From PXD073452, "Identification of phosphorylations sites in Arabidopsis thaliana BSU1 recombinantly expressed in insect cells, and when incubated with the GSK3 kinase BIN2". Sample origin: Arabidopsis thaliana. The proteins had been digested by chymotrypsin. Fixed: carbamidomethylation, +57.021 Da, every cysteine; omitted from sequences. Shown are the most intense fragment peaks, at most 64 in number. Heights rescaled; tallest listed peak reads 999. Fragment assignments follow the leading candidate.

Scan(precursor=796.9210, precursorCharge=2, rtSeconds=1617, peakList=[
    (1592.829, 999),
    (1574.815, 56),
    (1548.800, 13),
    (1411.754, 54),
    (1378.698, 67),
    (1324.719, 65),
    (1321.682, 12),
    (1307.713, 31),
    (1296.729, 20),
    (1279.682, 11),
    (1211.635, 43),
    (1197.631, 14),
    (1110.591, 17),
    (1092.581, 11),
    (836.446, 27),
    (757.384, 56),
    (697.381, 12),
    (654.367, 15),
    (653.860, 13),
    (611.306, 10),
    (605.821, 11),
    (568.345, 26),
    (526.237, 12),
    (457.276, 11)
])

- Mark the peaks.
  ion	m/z
y5	611.306
y7 +PK	836.446
y12	1321.682
y13 +G	1378.698
b5	457.276
b8 +NGE	757.384
b11 +PKQ	1110.591
b12 +T	1211.635
b13 +I	1324.719
b14 +S	1411.754
b11-H2O	1092.581
b13-H2O++	653.860
b14-H2O++	697.381
a13	1296.729
p	1592.829
int. PKQTI	568.345
b13-H2O++ isotope	654.367

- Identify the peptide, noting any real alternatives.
  TIGGKNGEPKQTISY
Confidence: near certain

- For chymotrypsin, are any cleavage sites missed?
  Missed cleavages: none.

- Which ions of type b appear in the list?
  b5, b8, b11, b12, b13 and b14.

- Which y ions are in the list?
  y5, y7, y12 and y13.

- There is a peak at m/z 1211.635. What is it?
  mz=1211.635; ion=b12; description=the first 12 residues (TIGGKNGEPKQT), charge 1+